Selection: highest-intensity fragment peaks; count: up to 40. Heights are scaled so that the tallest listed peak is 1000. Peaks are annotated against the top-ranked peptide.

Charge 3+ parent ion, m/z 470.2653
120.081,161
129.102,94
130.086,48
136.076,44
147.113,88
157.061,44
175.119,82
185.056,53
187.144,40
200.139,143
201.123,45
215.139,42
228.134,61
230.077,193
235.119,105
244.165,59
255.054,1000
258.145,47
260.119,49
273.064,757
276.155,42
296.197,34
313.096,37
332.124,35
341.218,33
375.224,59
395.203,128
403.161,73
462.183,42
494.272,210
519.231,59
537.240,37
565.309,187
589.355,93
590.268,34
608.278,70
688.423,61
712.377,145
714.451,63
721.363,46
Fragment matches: 147.113 (y1), 276.155 (y2), 375.224 (y3), 589.355 (y5), 688.423 (y6), 235.119 (b2), 537.240 (b5), 608.278 (b6), 721.363 (b7), 129.102 (y1-H2O), 130.086 (y1-NH3), 258.145 (y2-H2O), 519.231 (b5-H2O), 260.119 (b5-H2O^2), 590.268 (b6-H2O)
Interpretation: HPSQSALVTIVEK
Conf.: near certain
Not ruled out: none found
Modified residues: none
Elemental formula: C62H105N17O20
Matched intensity: 20%
Bonds covered: 8 of 12
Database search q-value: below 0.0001
Protein match: Receptor-type tyrosine-protein kinase FLT3 (FLT3, P36888)
Location: 335-347
Species: Homo sapiens
Observed mass: 1407.774 Da
Order not fixed by the main ion series: H1-P2, S3-S5, T9-I10

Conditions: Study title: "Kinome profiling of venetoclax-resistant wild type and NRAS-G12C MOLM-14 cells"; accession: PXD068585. The sample derives from Homo sapiens. Conditions of this sample: strain: MOLM-14; material: cells; genotype: NRAS G12C; extract: multiplexed kinase inhibitor bead enrichment. Digestion was done with trypsin. Data were collected with HCD fragmentation on Q Exactive HF.